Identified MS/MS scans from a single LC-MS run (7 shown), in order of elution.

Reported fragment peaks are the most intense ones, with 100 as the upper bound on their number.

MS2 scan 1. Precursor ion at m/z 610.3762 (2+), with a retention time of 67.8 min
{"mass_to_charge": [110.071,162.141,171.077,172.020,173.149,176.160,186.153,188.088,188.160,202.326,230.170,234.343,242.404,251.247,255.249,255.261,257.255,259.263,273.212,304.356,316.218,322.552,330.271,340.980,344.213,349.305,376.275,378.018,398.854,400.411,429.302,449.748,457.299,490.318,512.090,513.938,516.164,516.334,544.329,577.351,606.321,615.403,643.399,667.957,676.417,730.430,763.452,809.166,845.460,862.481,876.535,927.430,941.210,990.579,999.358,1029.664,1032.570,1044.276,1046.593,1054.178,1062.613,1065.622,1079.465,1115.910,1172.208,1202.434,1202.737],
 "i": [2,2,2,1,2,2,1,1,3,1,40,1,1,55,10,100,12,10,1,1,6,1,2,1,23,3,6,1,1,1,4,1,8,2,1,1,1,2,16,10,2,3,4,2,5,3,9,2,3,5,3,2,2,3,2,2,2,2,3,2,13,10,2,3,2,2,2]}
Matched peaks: tag ion at 230.170 | b1 at 344.213 | b3 at 544.329 | y3 at 577.351 | y5 at 763.452 | b2 at 457.299 | a1 at 316.218 | y1 at 376.275 | y4 at 676.417 | a2 at 429.302 | b4 at 643.399 | a4 at 615.403 | y6 at 876.535 | b5 at 730.430 | y2 at 490.318 | a3 at 516.334
Ranking:
1. [+229.1629]-NISVSNK[+229.1629] (0.99)
Modified residues: a TMT 6/10/11-plex tag on the N-terminus and a TMT 6/10/11-plex tag on K7
Formula: C47[13C]8H96N12[15N]2O16
Bond coverage: 6 of 6
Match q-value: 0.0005
Residues the ladder does not order: none

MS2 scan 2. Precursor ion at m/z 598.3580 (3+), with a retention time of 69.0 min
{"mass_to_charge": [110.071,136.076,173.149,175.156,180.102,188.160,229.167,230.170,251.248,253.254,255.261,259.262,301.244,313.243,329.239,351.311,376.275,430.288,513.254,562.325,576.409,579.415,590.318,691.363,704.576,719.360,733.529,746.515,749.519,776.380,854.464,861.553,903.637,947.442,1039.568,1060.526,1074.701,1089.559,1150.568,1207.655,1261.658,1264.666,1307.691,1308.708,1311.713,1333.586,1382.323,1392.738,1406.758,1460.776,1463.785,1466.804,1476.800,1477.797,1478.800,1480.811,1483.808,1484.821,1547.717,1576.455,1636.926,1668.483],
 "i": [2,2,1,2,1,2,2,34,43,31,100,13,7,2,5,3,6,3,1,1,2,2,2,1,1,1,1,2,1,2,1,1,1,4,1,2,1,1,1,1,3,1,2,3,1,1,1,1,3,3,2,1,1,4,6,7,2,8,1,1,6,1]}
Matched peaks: tag ion at 230.170 | a1 at 301.244 | y1 at 376.275 | b1 at 329.239 | b7 at 947.442 | b2 at 430.288 | b8 at 1060.526 | b3 at 590.318 | b5 at 776.380 | a4 at 691.363 | b4 at 719.360 | y4 at 903.637 | y2 at 733.529 | a3 at 562.325 | y6 at 1074.701
Ranking:
1. [+229.1629]-VTC[+57.0215]EGNGLK[+229.1629]K[+229.1629] (0.90)
Modified residues: a TMT 6/10/11-plex tag on the N-terminus, carbamidomethylation on C3, a TMT 6/10/11-plex tag on K9 and a TMT 6/10/11-plex tag on K10
Formula: C69[13C]12H140N17[15N]3O22S
Bond coverage: 9 of 9
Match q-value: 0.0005
Residues the ladder does not order: none

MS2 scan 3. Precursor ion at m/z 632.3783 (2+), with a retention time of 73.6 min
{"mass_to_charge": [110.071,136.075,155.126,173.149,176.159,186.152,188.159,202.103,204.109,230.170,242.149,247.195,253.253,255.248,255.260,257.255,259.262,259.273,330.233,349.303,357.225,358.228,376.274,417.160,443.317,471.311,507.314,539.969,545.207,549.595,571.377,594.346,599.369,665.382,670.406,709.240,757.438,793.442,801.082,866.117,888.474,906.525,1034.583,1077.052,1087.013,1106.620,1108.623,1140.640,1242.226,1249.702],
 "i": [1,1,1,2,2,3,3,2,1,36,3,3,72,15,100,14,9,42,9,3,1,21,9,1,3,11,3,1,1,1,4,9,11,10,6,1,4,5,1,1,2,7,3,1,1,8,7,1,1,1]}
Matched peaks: tag ion at 230.170 | b1 at 358.228 | b3 at 599.369 | b2 at 471.311 | y4 at 665.382 | y1 at 376.274 | y3 at 594.346 | a1 at 330.233 | y6 at 906.525 | b4 at 670.406 | y5 at 793.442 | a3 at 571.377 | b5 at 757.438 | a2 at 443.317 | y2 at 507.314 | b6 at 888.474
Ranking:
1. [+229.1629]-QLQASMK[+229.1629] (0.99)
Modified residues: a TMT 6/10/11-plex tag on the N-terminus and a TMT 6/10/11-plex tag on K7
Formula: C49[13C]8H100N12[15N]2O15S
Bond coverage: 6 of 6
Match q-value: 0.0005
Residues the ladder does not order: none

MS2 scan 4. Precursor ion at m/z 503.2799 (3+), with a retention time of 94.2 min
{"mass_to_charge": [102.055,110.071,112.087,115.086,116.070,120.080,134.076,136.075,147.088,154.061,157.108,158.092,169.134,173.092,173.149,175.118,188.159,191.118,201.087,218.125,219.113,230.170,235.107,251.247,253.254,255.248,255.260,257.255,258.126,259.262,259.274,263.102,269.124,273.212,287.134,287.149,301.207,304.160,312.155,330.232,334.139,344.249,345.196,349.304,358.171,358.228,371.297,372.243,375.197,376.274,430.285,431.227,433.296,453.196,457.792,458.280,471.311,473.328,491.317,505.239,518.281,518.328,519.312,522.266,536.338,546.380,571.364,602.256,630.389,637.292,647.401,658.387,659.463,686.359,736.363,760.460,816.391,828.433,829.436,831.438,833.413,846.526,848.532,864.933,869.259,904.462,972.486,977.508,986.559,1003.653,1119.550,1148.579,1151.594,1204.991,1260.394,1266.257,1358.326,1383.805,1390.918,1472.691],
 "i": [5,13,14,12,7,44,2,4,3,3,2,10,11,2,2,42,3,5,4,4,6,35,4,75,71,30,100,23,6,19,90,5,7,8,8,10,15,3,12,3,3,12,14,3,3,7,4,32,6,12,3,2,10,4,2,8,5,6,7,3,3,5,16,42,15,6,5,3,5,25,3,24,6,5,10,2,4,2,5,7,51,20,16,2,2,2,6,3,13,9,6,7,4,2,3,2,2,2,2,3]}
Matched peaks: y7 at 833.413 | immonium F at 120.080 | y4 at 522.266 | y1 at 175.118 | tag ion at 230.170 | b2 at 372.243 | y5 at 637.292 | b4-NH3 at 658.387 | b3 at 519.312 | b1 at 301.207 | immonium R-NH3 at 112.087 | b7 at 986.559 | int PVD at 312.155 | a2 at 344.249 | y1-NH3 at 158.092 | y6 at 736.363 | y2-NH3 at 287.134 | a1 at 273.212 | a3 at 491.317 | y3 at 375.197 | y9-NH3 at 1119.550 | y8-NH3 at 972.486 | immonium E at 102.055 | y7-NH3 at 816.391 | y3-NH3 at 358.171 | y2 at 304.160 | y4-NH3 at 505.239 | int DFA at 334.139 | y1-H2O at 157.108
Ranking:
1. [+229.1629]-AAFRPVDFAER (0.99)
Modified residues: a TMT 6/10/11-plex tag on the N-terminus
Formula: C66[13C]4H107N18[15N]O18
Bond coverage: 10 of 10
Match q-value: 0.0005
Residues the ladder does not order: none

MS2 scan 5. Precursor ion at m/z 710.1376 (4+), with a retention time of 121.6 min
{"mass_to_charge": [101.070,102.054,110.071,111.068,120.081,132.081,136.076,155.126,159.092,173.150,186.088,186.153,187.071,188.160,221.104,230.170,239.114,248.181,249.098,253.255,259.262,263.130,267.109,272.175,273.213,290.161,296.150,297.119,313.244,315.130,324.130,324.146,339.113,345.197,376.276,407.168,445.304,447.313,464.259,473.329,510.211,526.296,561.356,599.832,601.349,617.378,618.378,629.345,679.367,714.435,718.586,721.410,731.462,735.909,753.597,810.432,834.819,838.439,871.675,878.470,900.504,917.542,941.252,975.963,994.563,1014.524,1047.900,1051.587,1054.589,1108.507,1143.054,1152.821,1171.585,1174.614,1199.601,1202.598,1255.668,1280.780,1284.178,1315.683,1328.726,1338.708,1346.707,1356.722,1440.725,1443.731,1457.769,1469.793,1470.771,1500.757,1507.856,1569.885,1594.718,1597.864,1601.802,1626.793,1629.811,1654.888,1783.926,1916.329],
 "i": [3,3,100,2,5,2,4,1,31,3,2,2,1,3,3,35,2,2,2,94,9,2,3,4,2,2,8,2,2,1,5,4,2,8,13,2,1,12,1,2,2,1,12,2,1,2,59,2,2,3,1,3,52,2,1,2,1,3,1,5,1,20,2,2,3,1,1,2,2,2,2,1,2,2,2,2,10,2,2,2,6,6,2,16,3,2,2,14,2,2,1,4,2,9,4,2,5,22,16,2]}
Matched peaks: immonium H at 110.071 | y4 at 618.378 | y5 at 731.462 | tag ion at 230.170 | immonium W at 159.092 | b11 at 1654.888 | y6 at 917.542 | b12 at 1783.926 | b8 at 1356.722 | b9 at 1469.793 | y1 at 376.276 | y2 at 447.313 | y3 at 561.356 | b7 at 1255.668 | b10 at 1597.864 | b1 at 345.197 | int HW-CO at 296.150 | b8-H2O at 1338.708 | a8 at 1328.726 | immonium F at 120.081 | int GEH at 324.130 | int HW at 324.146 | immonium Y at 136.076 | int EH at 267.109 | immonium Q at 101.070 | immonium E at 102.054 | b4 at 994.563 | y5-NH3 at 714.435 | int EH-CO at 239.114 | int EH-H2O at 249.098 | int QG at 186.088 | b5 at 1051.587 | b6^2 at 599.832 | int QGE-H2O at 297.119 | int GEHW at 510.211 | b5^2 at 526.296 | y4-NH3 at 601.349 | int EG at 187.071 | int QGE at 315.130
Ranking:
1. [+229.1629]-DYK[+229.1629]EGFGTLQGEHWLGNAK[+229.1629] (0.99)
Modified residues: a TMT 6/10/11-plex tag on the N-terminus, a TMT 6/10/11-plex tag on K3 and a TMT 6/10/11-plex tag on K19
Formula: C121[13C]12H200N29[15N]3O36
Bond coverage: 16 of 18
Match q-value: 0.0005
Residues the ladder does not order: Y2-E4

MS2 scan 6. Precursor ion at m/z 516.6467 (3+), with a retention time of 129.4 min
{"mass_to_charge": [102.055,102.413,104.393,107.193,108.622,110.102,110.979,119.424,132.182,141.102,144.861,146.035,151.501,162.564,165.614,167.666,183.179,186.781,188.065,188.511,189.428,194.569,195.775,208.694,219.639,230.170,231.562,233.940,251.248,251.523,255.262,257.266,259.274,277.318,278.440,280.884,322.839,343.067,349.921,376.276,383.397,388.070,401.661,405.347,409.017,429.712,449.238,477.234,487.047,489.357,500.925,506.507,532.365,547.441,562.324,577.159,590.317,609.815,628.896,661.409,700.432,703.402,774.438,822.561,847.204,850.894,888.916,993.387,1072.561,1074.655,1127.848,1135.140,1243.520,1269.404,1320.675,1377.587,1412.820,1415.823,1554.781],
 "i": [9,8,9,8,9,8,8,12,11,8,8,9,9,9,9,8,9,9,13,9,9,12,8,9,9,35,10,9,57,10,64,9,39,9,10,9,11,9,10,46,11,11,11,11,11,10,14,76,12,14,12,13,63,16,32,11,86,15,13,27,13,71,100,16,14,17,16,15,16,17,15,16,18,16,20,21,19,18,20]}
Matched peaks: b5 at 774.438 | b3 at 590.317 | b2 at 477.234 | b4 at 703.402 | y3 at 532.365 | y1 at 376.276 | tag ion at 230.170 | a3 at 562.324 | y4 at 661.409 | a2 at 449.238 | immonium E at 102.055
Ranking:
1. [+229.1629]-SC[+57.0215]ILALEGVK[+229.1629] (0.99)
Modified residues: a TMT 6/10/11-plex tag on the N-terminus, carbamidomethylation on C2 and a TMT 6/10/11-plex tag on K10
Formula: C63[13C]8H124N14[15N]2O19S
Bond coverage: 7 of 9
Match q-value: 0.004
Residues the ladder does not order: S1-C2, G8-V9

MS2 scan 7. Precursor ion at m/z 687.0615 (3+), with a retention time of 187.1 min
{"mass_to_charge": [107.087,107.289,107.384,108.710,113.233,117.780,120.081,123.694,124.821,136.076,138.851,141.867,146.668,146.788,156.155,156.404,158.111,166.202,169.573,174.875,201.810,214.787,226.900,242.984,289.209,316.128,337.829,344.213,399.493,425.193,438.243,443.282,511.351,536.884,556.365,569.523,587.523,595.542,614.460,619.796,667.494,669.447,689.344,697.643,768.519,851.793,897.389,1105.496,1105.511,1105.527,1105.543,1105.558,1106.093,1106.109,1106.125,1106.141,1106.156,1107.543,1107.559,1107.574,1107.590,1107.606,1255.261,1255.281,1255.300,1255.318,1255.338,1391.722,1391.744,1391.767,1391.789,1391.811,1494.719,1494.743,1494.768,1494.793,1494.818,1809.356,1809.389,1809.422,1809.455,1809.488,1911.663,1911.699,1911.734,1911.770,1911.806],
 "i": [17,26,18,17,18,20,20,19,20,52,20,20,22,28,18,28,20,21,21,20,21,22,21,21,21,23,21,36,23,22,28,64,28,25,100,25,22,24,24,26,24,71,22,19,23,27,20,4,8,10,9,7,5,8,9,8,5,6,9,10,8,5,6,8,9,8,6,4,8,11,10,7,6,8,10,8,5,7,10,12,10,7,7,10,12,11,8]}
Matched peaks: b3 at 556.365 | b4 at 669.447 | b2 at 443.282 | immonium Y at 136.076 | b1 at 344.213 | b5 at 768.519 | y9 at 1107.574
Ranking:
1. [+229.1629]-NVLLVPSYEALDELVR (0.90)
Modified residues: a TMT 6/10/11-plex tag on the N-terminus
Formula: C91[13C]4H156N21[15N]O28
Bond coverage: 6 of 15
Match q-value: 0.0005
Residues the ladder does not order: P6-S7, Y8-R16

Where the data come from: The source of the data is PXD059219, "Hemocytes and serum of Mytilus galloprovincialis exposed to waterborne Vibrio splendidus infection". Sample source (organism): Mytilus galloprovincialis. Mediterranean mussels were challenged with waterborne Vibrio splendidus for 24 hours and hemolymph proteomes were compared with unchallenged controls. Hemocytes and serum were analysed separately, each as a TMT 10-plex of 5 control and 5 infected pools, fractionated into 8 high-pH fractions. Experimental condition: run type: fraction series; material: hemocytes; tmt mix: 5 control and 5 Vibrio splendidus infected pools; fraction: high pH fraction 6. Protease: trypsin. Instrument = LTQ Orbitrap Elite.